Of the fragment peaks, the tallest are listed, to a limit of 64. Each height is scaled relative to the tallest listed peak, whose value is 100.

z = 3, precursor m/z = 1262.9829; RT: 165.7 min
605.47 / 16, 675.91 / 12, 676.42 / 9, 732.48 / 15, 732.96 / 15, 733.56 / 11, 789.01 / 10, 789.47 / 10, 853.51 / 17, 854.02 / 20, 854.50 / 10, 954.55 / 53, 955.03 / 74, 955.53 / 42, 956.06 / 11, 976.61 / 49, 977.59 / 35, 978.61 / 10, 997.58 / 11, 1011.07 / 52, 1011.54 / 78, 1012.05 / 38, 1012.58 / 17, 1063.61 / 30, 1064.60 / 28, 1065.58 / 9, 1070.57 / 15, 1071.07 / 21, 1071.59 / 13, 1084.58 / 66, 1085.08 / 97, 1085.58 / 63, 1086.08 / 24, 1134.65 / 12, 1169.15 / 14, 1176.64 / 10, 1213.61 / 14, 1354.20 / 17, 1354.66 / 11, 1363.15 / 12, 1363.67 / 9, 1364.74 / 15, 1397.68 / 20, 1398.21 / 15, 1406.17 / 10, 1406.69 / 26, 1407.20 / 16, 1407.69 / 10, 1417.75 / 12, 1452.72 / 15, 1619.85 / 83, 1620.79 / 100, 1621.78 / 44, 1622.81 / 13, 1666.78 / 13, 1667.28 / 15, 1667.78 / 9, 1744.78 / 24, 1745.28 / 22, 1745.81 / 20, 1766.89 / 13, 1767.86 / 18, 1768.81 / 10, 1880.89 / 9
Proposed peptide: (+229.16)-LFDQFFGEHLLESDLFPASTSLSPFYLRPPS 99%
Mods: a TMT 6/10/11-plex tag on the N-terminus
Monoisotopic mass: 3785.9184 Da
Explained intensity: 41%
Backbone bonds with an ion: 15 of 30
Fragment annotation: 732.48 y6 | 976.61 y8 | 1063.61 y9 | 1176.64 y10 | 1364.74 y12 | 1619.85 y15 | 1766.89 y16 | 605.47 b3 | 1213.61 b8 | 675.91 b9^2 | 789.01 b11^2 | 853.51 b12^2 | 954.55 b14^2 | 1011.07 b15^2 | 1363.15 b22^2 | 1406.69 b23^2 | 1666.78 b27^2 | 1744.78 b28^2 | 1084.58 b7 or b16^2 | 977.59 y8 isotope | 1620.79 y15 isotope

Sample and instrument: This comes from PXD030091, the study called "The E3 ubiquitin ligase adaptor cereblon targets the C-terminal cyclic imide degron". Species listed for the study: Homo sapiens and Bos taurus. Sample details: material: eye lens; extract: tryptic peptides, high-pH reversed-phase fraction; fraction: 4. enzyme=trypsin. Measured on Orbitrap Fusion Lumos (CID). Fragments were measured at unit resolution, so match them within 0.5 m/z.